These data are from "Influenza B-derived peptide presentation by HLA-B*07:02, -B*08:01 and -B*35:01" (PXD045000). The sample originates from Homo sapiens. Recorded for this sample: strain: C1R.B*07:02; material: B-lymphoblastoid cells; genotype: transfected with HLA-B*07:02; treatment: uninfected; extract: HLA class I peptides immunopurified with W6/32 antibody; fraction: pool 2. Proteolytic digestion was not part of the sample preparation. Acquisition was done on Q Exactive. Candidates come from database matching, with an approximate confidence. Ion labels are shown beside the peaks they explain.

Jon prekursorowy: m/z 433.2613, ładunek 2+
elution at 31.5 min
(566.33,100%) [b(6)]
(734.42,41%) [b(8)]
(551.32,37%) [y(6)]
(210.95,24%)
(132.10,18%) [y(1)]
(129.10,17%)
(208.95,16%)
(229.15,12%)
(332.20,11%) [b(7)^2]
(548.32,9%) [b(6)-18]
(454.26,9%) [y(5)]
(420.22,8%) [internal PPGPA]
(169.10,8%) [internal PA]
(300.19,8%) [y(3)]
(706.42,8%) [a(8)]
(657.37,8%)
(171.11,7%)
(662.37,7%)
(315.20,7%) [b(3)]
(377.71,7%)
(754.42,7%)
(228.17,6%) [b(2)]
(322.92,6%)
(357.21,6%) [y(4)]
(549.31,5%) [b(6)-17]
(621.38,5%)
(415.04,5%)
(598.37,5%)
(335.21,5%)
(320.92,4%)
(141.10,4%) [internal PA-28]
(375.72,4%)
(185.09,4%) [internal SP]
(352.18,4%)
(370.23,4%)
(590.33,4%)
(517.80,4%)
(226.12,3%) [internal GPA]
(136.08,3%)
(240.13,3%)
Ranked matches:
1. KVSPPGPAL [0.99]
Mods: none; Elemental formula: C40H68N10O11; Theoretical neutral mass: 864.5069 Da; Bond coverage: 7 of 8; Protein: Zinc finger protein 165 (ZNF165, P49910); Protein positions: 151-159; Observed mass: 864.508 Da; Stretches of unproven order: K1-V2